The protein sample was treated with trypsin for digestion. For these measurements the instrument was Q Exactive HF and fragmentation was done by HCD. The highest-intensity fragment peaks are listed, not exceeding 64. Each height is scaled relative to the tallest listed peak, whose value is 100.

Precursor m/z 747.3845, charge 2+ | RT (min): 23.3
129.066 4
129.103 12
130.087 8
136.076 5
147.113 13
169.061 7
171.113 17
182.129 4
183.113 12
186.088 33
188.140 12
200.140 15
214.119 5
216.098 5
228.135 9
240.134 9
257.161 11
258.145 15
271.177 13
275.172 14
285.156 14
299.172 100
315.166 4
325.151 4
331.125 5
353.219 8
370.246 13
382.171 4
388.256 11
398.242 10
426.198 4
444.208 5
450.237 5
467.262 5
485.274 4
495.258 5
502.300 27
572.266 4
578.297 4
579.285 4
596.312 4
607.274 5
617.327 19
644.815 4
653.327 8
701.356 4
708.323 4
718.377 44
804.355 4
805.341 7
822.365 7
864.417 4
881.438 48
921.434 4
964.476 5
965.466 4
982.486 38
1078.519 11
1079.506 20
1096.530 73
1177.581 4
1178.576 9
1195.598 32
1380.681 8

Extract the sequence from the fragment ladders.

The precursor appears at m/z 747.3845 with charge 2+; its neutral mass is 1492.754 Da.

y ladder (C-terminus first), start = water + proton (19.018):
y1 147.113: +128.095 = K
y2 275.172: +128.059 = Q
y3 388.256: +113.084 = L/I
y4 502.300: +114.044 = N
y5 617.327: +115.027 = D
y6 718.377: +101.050 = T
y7 881.438: +163.061 = Y
y8 982.486: +101.048 = T
y9 1096.530: +114.044 = N
y10 1195.598: +99.068 = V
y12 1380.681: +185.083 = a gap, perhaps A + N, or G + Q
From the last y ion up to MH+: 113.08 = L/I

b ladder as read from the N-terminus, with a proton (1.007) as the base:
b2 171.113: +170.106 = a gap, perhaps A + V, or G + L/I
b3 299.172: +128.059 = Q
b4 398.242: +99.070 = V

The complement of y 1380.681 lies 57.03 from b 171.113: G

Assigned peptide IGQVNTYTDNLQK, theoretical mass 1492.752 Da. The steps do not tell L from I, so the letters chosen there are not shown by the ladders.

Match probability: 99%
Explained peaks: 129.103 [y1-H2O]; 130.087 [y1-NH3]; 136.076 [immonium Y]; 147.113 [y1]; 171.113 [b2]; 186.088 [GQ internal]; 200.140 [QV-CO internal]; 214.119 [VN internal]; 216.098 [NT internal]; 228.135 [QV internal]; 257.161 [y2-H2O]; 258.145 [y2-NH3]; 271.177 [a3]; 275.172 [y2]; 285.156 [GQV internal]; 299.172 [b3]; 315.166 [VNT internal]; 331.125 [TDN internal]; 370.246 [y3-H2O]; 388.256 [y3]; 398.242 [b4]; 444.208 [TDNL internal]; 485.274 [y4-NH3]; 495.258 [b5-NH3]; 502.300 [y4]; 617.327 [y5]; 653.327 [y11-H2O^2]; 718.377 [y6]; 864.417 [y7-NH3]; 881.438 [y7]; 964.476 [y8-H2O]; 965.466 [y8-NH3]; 982.486 [y8]; 1078.519 [y9-H2O]; 1079.506 [y9-NH3]; 1096.530 [y9]; 1177.581 [y10-H2O]; 1178.576 [y10-NH3]; 1195.598 [y10]; 1380.681 [y12]